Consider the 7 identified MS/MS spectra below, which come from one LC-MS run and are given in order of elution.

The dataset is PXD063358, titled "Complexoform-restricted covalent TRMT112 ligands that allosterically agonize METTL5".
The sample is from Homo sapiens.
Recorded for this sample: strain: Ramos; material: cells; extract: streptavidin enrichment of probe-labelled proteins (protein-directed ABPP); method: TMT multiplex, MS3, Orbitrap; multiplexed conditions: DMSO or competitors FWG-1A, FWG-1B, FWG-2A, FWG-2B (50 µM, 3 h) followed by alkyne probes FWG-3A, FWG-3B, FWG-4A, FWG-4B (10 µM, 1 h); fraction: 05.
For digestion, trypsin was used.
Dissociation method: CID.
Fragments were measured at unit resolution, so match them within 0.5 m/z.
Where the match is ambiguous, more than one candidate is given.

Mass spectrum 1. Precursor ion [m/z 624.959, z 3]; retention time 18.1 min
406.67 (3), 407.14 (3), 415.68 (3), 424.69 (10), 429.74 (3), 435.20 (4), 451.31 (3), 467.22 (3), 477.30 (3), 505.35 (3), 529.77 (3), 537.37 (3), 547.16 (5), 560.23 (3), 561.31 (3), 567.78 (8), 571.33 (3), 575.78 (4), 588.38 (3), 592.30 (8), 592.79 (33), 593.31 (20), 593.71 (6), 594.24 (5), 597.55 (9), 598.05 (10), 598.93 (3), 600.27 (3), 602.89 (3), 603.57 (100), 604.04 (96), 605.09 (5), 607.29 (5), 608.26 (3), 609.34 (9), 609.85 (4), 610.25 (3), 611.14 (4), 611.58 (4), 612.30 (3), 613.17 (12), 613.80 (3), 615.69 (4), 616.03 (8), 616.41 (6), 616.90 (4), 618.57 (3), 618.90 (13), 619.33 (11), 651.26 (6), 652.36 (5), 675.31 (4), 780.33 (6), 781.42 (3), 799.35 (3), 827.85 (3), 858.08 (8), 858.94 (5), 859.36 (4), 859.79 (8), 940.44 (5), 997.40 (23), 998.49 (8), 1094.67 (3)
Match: (tmtpro)-TVM(ox)SHGC(cam)ENFNTR (0.99)
Elemental formula: C70[13C]7H122N22[15N]2O26S2
Peak identities: 467.22 b6++, 477.30 a2, 505.35 b2, 567.78 y9++, 618.90 prec-H2O+++, 651.26 y5, 780.33 y6, 781.42 y6 isotope, 799.35 b11++, 940.44 y7, 997.40 y8, 998.49 y8 isotope

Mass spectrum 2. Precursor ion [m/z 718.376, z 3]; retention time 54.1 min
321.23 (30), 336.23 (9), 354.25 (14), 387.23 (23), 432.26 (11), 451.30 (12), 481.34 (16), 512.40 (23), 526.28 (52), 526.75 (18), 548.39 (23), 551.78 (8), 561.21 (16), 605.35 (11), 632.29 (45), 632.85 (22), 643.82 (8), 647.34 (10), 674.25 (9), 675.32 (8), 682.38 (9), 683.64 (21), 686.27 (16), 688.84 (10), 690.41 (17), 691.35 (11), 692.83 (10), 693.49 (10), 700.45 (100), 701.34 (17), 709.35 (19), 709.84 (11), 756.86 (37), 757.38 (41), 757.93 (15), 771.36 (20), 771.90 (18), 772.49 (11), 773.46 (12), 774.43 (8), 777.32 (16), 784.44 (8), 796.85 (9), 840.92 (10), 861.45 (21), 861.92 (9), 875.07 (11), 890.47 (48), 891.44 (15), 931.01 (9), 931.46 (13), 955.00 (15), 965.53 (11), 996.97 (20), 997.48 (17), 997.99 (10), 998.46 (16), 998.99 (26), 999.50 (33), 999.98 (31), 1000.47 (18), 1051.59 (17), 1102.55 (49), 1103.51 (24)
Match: (tmtpro)-RGYQLEPDLSEEVSAR (0.90)
Elemental formula: C86[13C]7H150N24[15N]2O32
Peak identities: 432.26 y4, 526.28 b6++, 551.78 y10++, 561.21 y5, 632.29 b8++, 688.84 b9++, 690.41 y6, 777.32 y7, 796.85 b11++, 861.45 b12++, 890.47 y8, 891.44 y8 isotope, 1051.59 b6, 1102.55 y10, 1103.51 y10 isotope

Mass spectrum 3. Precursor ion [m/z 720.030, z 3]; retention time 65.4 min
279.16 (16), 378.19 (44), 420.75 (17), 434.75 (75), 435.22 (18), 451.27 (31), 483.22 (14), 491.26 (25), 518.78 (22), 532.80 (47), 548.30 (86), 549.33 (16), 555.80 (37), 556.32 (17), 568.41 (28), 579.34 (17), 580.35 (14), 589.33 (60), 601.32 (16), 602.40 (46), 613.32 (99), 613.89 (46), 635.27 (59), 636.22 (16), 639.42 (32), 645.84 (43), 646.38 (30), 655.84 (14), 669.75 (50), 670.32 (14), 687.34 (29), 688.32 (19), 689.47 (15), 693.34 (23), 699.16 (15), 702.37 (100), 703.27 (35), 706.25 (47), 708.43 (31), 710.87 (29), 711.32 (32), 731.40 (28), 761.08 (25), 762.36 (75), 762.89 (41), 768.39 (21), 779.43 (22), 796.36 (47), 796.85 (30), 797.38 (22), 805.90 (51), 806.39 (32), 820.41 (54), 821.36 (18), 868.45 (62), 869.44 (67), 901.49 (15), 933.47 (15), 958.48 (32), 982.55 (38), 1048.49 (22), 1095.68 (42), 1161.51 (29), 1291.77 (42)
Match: (tmtpro)-TPHDILEDINASPEM(ox)R (0.99)
Elemental formula: C85[13C]7H149N23[15N]2O32S
Peak identities: 378.19 a1 or b4++, 434.75 b5++, 451.27 y3, 491.26 b6++, 548.30 y4, 549.33 y4 isotope, 555.80 b7++, 589.33 y10++, 613.32 b8++, 635.27 y5, 636.22 y5 isotope, 645.84 y11++, 669.75 b9++, 693.34 y12-H2O++, 702.37 y12++, 706.25 y6, 762.36 b11++, 805.90 b12++, 820.41 y7, 821.36 y7 isotope, 868.45 b5, 933.47 y8, 1048.49 y9

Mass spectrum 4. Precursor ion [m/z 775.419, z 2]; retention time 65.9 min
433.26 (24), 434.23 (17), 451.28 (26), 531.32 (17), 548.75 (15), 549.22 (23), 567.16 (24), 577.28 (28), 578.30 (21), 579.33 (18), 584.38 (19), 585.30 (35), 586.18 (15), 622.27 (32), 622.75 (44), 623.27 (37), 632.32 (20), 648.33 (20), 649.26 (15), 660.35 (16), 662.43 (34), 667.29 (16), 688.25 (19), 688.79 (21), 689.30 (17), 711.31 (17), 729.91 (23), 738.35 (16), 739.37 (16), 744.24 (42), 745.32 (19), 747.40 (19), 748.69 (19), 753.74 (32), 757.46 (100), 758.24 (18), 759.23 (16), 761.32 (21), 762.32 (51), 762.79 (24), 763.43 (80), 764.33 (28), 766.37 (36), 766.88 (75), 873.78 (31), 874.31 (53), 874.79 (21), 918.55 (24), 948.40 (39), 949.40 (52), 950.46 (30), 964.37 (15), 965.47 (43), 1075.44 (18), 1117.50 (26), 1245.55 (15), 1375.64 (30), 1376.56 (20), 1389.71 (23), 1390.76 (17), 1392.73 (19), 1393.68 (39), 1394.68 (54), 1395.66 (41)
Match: (tmtpro)-QLNEELC(cam)ALR (0.90)
Elemental formula: C59[13C]7H113N17[15N]2O21S
Peak identities: 433.26 b1, 632.32 y5 or a3, 660.35 b3, 761.32 y6, 766.37 prec-H2O++, 918.55 b5, 1117.50 y9, 1245.55 b8-NH3, 1375.64 b9, 1376.56 b9 isotope

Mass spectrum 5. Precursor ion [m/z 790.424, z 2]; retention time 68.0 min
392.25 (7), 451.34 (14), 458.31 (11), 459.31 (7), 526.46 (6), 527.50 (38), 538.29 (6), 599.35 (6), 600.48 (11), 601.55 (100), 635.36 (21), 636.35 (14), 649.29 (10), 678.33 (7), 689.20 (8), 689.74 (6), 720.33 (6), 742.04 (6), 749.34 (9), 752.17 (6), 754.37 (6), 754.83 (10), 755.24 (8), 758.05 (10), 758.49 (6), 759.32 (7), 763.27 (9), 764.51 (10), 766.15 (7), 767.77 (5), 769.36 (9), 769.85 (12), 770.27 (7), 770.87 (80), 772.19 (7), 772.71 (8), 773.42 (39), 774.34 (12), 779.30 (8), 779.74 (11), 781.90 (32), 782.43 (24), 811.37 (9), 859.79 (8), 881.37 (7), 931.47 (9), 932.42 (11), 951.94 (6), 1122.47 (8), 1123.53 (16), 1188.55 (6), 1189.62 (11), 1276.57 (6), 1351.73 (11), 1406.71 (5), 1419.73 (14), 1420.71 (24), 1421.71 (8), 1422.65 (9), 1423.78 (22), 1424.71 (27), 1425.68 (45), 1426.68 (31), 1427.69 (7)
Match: (tmtpro)-SQEAC(cam)LEAVLR (0.90)
Elemental formula: C60[13C]7H115N17[15N]2O22S
Peak identities: 392.25 b1, 458.31 y4, 649.29 b3, 720.33 b4, 781.90 prec-H2O++, 931.47 y8, 1122.47 b7, 1188.55 y10

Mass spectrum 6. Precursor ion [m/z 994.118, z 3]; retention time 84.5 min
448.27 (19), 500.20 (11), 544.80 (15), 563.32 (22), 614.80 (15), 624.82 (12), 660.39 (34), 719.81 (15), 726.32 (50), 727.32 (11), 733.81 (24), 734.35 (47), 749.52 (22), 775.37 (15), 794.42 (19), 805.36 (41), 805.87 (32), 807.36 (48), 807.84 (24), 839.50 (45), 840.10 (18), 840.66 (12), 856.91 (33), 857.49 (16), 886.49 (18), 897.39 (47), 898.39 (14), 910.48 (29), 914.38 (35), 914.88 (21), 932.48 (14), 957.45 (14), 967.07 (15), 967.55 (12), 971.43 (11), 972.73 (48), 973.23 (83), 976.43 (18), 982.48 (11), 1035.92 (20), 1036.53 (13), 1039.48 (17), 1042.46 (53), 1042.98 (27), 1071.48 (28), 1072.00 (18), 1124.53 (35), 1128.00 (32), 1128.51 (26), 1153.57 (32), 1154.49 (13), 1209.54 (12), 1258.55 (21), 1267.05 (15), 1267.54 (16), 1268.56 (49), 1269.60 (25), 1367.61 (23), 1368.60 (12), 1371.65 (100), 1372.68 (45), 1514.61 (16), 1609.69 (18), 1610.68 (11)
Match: (tmtpro)-C(cam)TVEYGEDLPEC(cam)VQVYSM(ox)GGPNR (0.90)
Elemental formula: C119[13C]7H195N31[15N]2O44S3
Peak identities: 500.20 y5, 734.35 y7, 794.42 b4, 805.36 y14++, 897.39 y8, 898.39 y8 isotope, 910.48 y16-H2O++, 957.45 b5, 1042.46 b15++, 1124.53 y10, 1258.55 b8 or y22++, 1371.65 b9, 1372.68 b9 isotope, 1609.69 y14, 1610.68 y14 isotope

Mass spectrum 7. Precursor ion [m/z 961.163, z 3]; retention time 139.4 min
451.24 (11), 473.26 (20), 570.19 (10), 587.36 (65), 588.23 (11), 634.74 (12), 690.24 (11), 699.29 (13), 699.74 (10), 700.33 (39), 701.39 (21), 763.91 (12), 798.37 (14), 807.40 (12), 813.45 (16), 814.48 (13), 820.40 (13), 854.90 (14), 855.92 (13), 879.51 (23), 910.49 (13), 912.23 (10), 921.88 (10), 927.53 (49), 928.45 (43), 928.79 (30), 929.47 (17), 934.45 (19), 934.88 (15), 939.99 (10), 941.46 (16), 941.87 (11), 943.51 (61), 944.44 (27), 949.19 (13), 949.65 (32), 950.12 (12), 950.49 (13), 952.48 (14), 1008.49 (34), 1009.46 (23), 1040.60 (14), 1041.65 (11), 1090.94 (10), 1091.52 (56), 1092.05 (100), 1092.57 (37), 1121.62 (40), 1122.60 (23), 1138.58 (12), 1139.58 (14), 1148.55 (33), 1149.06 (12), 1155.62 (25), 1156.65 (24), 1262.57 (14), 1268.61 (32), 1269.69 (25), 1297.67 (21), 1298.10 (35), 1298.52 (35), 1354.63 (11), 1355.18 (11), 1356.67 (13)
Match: (tmtpro)-TSGDTLELM(ox)EESLDINLLNNAIR (0.99)
Elemental formula: C115[13C]7H206N30[15N]2O45S
Peak identities: 473.26 y4, 587.36 y5, 588.23 y5 isotope, 700.33 y6, 701.39 y6 isotope, 763.91 b11++, 798.37 b12-H2O++ or y14-H2O++, 807.40 y14++ or b12++, 813.45 y7, 854.90 b13-H2O++, 879.51 b6, 910.49 y8-NH3, 921.88 b14++, 927.53 y8, 1008.49 b7, 1009.46 b7 isotope, 1040.60 y9, 1041.65 y9 isotope, 1091.52 b17++, 1121.62 b8, 1122.60 b8 isotope, 1138.58 y10-NH3, 1148.55 b18++, 1155.62 y10, 1262.57 b20++, 1268.61 b9 or y11, 1298.10 b21++, 1354.63 b22++